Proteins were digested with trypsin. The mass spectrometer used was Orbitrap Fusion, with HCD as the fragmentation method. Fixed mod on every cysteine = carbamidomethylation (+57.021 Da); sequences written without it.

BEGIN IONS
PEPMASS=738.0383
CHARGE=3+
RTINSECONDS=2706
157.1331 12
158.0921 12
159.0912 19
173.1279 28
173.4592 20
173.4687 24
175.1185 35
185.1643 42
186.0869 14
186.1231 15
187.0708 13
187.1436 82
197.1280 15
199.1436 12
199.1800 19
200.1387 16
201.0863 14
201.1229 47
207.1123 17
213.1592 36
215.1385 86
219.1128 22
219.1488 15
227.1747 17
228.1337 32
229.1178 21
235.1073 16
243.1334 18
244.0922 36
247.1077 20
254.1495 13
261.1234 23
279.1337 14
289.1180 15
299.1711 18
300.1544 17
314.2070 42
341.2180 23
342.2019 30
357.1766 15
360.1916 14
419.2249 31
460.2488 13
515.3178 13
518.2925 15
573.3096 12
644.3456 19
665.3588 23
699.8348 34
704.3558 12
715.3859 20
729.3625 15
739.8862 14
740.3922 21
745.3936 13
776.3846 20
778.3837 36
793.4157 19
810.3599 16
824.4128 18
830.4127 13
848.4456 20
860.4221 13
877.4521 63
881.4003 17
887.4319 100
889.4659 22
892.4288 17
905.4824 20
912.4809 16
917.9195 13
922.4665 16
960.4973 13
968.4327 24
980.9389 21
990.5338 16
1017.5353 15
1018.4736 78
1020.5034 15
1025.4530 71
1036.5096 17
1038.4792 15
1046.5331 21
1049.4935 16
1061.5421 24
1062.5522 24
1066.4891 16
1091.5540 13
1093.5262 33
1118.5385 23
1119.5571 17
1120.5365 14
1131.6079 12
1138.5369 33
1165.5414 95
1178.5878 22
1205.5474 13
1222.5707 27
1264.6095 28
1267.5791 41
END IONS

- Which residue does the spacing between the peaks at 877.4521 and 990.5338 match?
  Spacing 113.0817 -> leucine or isoleucine (L/I), residue mass 113.0841.

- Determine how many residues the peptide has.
  Its length is 20 residues.

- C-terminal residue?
  K (lysine).

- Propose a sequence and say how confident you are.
  LGEHNINVLEGNEQFVNSAK
Conf.: very high
Other candidates: nothing close

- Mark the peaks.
  * 200.1387 = y2-H2O
* 201.1229 = y2-NH3
* 219.1128 = b4²⁺
* 300.1544 = b3
* 419.2249 = y4
* 518.2925 = y5
* 665.3588 = y6
* 776.3846 = y7-NH3
* 778.3837 = b7
* 793.4157 = y7
* 860.4221 = b8-NH3
* 877.4521 = b8
* 922.4665 = y8
* 990.5338 = b9
* 1036.5096 = y9
* 1093.5262 = y10
* 1205.5474 = y11-NH3
* 1222.5707 = y11

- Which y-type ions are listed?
  y4, y5, y6, y7, y8, y9, y10 and y11.

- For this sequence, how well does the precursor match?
  Against the calculated m/z of 738.0379, the error is +0.5 ppm.